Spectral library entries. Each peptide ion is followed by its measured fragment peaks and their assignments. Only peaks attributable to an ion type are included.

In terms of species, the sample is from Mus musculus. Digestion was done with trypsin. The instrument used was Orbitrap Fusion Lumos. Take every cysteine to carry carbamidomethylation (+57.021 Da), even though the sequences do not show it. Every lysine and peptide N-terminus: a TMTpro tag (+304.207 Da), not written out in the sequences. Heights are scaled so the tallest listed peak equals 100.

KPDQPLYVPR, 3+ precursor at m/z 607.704
136.077 / 35 <imm Y>; 175.120 / 53 <y1>; 255.147 / 32 <y2-NH3>; 272.174 / 55 <y2>;
305.216 / 88 <intact tag>; 369.262 / 17 <b1 2+>; 539.336 / 37 <b4 2+>; 644.407 / 23 <b6 2+>;
744.445 / 30 <y6>; 855.474 / 34 <y7-NH3>; 872.508 / 100 <y7>; 1084.586 / 59 <y9>
Assignment confidence: very high